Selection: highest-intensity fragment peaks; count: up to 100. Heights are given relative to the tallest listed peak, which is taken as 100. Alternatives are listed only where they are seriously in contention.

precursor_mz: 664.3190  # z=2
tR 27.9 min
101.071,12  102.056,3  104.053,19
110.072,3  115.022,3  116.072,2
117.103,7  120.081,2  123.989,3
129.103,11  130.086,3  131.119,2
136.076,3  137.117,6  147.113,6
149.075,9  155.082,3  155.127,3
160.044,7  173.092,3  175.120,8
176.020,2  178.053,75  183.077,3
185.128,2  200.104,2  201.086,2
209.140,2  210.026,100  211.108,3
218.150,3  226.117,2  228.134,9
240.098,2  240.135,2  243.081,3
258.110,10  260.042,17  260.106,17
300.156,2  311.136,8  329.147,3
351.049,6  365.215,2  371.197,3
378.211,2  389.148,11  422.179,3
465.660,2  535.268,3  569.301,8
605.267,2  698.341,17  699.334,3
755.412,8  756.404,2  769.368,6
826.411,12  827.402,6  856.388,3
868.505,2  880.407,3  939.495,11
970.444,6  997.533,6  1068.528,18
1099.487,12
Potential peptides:
* MQELQEAQNAR(+10) - secure
Modified residues: a heavy SILAC label on R11 | Molecular formula: C46[13C]6H88N14[15N]4O20S | Explained intensity: 27% | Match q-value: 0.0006
Peak assignments: 185.128 -> y(1), 569.301 -> y(5), 698.341 -> y(6), 826.411 -> y(7), 939.495 -> y(8), 1068.528 -> y(9), 260.106 -> b(2), 389.148 -> b(3), 243.081 -> b(2)-NH3, 311.136 -> int(QEA-H2O), 329.147 -> int(QEA), 101.071 -> immonium Q, 102.056 -> immonium E, 104.053 -> immonium M

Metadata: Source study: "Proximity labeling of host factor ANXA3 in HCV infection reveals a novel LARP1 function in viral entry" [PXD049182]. Sample details: organism: Homo sapiens; hepatitis C virus; strain: Huh7.5; material: cell lysate streptavidin pull-down; extract: biotinylated proteins, streptavidin enrichment, in-gel trypsin digest. Protease: trypsin. Precursors were fragmented using HCD; instrument: Q Exactive.